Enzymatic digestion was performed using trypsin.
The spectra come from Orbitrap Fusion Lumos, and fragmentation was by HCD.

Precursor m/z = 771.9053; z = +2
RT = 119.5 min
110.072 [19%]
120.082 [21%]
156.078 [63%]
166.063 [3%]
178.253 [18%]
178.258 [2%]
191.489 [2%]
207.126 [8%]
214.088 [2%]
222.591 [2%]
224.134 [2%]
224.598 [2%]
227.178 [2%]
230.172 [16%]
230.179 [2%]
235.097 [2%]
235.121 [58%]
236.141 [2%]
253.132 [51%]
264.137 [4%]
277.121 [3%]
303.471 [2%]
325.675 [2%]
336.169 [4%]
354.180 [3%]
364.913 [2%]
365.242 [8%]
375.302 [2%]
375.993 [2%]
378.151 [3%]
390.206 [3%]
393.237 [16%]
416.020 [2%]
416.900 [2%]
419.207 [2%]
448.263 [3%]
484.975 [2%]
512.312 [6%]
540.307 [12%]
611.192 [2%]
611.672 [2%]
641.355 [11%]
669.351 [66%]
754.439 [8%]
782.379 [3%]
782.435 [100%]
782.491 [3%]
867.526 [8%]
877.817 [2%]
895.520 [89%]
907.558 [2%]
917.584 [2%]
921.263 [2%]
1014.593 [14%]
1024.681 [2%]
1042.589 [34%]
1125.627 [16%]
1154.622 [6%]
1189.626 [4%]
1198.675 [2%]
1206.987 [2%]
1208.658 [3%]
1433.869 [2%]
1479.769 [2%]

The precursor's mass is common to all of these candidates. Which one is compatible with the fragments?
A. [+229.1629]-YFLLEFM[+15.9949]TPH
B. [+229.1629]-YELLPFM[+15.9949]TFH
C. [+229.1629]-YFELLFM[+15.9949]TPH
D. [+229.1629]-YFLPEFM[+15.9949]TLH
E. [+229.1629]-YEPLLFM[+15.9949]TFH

Best fit: C

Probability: 99%
Peak labels:
110.072  H immonium
120.082  F immonium
156.078  y1+
227.178  internal LL
230.172  intact tag
235.121  y2-H2O+
253.132  y2+
277.121  internal FE
336.169  y3-H2O+
354.180  y3+
365.242  a1+
390.206  internal FEL
393.237  b1+
512.312  a2+
540.307  b2+
641.355  a3+
669.351  b3+
754.439  a4+
782.435  b4+
867.526  a5+
895.520  b5+
1014.593  a6+
1042.589  b6+
1125.627  b7-CH4SO+
1189.626  b7+